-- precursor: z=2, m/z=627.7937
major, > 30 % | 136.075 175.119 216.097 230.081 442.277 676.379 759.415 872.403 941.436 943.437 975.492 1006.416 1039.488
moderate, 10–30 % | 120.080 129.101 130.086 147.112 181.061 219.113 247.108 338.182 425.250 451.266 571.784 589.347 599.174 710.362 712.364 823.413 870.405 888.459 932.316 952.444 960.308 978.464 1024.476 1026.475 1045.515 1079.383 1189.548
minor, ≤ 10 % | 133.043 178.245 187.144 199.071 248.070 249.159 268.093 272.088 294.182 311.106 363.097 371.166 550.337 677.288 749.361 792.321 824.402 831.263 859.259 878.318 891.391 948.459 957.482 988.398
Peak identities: 175.119 (y(1)), 442.277 (y(4)), 589.347 (y(5)), 676.379 (y(6)), 823.413 (y(7)), 1039.488 (y(9)), 216.097 (b(2)), 425.250 (y(4)-NH3), 759.415 (y(7)-CH4SO), 888.459 (y(8)-CH4SO), 975.492 (y(9)-CH4SO), 199.071 (b(2)-NH3), 120.080 (Imm-F)
Suggested sequence: SQSEM[Oxidation]SFPGLR
Probability correct: 99%
Share of listed intensity explained: 36%
Cleavages seen: 6 of 10
Observed mass: 1253.573 Da
Stretches of unproven order: S1-Q2, S3-E4, P8-L10
Likely interfering peptide: YM[Oxidation]AC[Carbamidomethyl]C[Carbamidomethyl]VLYR [z=2] - 311.106 (b(2)), 338.182 (y(2)), 451.266 (y(3)), 550.337 (y(4)), 710.362 (y(5)), 941.436 (y(7))

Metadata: Conditions of this sample: organism: Cuerna striata; material: spermatostyles (pooled from several males); extract: SDS-PAGE gel slice, in-gel tryptic digest; fraction: gel slice 3. Protease: trypsin. Spectrometer: Orbitrap Fusion Lumos.